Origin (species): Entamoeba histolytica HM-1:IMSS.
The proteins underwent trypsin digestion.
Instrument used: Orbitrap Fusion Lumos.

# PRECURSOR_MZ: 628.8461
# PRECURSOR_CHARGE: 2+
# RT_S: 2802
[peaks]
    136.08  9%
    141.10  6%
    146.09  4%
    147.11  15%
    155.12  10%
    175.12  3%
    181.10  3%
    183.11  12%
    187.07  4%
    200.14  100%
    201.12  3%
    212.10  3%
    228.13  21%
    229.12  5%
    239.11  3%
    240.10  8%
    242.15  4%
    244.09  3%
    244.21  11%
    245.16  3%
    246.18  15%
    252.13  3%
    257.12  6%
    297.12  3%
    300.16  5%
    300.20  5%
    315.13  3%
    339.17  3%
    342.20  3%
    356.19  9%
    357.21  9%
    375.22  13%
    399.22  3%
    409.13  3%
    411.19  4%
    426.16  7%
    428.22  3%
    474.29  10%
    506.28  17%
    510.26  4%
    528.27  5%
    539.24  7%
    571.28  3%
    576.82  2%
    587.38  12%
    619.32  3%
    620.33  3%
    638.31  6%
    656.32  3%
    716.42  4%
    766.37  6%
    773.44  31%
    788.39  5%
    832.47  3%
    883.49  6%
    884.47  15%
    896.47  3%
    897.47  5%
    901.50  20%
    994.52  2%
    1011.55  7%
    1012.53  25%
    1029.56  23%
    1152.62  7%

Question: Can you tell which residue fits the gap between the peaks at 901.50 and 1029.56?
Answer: They sit 128.06 apart, and that matches glutamine (Q) (residue mass 128.06).

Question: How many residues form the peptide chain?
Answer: 11 residues in total.

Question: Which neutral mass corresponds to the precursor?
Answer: 1255.678 Da, i.e. (m/z − 1.00728) × 2.

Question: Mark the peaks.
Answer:
- 147.11: y1 +K
- 246.18: y2 +V
- 375.22: y3 +E
- 474.29: y4 +V
- 587.38: y5 +L
- 716.42: y6 +E
- 773.44: y7 +G
- 901.50: y8 +Q
- 1029.56: y9 +Q
- 228.13: b2 +NI
- 356.19: b3 +Q
- 357.21: y3-H2O
- 883.49: y8-H2O
- 884.47: y8-NH3
- 1011.55: y9-H2O
- 1012.53: y9-NH3
- 506.28: y9-H2O 2+
- 339.17: b3-NH3
- 766.37: b7-NH3
- 200.14: a2
- 620.33: parent-NH3 2+
- 187.07: internal GE
- 201.12: internal VE-CO
- 229.12: internal VE
- 242.15: internal IQ
- 257.12: internal QQ
- 297.12: internal QGE-H2O
- 300.16: internal GEL
- 315.13: internal QGE
- 342.20: internal ELV
- 399.22: internal GELV
- 428.22: internal QGEL

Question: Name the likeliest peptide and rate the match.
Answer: NIQQGELVEVK (99%)

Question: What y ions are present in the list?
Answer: y1, y2, y3, y4, y5, y6, y7, y8 and y9.

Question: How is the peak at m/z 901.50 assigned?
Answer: Peak m/z 901.50 -> y8: the last 8 residues (QGELVEVK), charge 1+.